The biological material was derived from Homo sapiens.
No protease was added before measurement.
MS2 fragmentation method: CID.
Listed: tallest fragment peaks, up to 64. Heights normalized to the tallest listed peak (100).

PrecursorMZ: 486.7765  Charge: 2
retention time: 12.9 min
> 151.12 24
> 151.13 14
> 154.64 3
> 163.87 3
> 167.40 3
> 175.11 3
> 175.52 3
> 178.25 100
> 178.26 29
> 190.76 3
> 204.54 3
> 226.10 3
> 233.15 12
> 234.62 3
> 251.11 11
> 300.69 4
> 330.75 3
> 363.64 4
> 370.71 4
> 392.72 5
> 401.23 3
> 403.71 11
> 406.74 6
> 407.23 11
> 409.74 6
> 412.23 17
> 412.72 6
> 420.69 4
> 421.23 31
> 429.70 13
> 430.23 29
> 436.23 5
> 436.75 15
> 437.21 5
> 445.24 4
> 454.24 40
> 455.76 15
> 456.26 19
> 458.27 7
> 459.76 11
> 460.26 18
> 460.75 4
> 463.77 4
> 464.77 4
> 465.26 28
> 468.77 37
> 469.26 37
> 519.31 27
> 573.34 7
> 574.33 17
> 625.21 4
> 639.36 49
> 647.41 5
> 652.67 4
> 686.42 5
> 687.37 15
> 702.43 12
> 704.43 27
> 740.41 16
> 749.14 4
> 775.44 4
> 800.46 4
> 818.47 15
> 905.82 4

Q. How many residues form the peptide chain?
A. 10 residues.

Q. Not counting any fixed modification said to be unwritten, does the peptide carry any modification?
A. None.

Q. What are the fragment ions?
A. y2 233.15, y5 519.31, y6 647.41, y7 704.43, y8 818.47, y8²⁺ 409.74, y9²⁺ 458.27, b5 454.24, b7 639.36, b8 740.41, b8²⁺ 370.71, b9²⁺ 421.23, y7-H2O 686.42, y8-H2O 800.46, y8-NH3²⁺ 401.23, b3-H2O 251.11, b5-H2O 436.23, b5-NH3 437.21, b9-H2O²⁺ 412.23, b9-NH3²⁺ 412.72

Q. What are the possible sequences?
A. GPNGKGKTTL (confident, 99%)

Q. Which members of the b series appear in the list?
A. b5, b7, b8 and b9.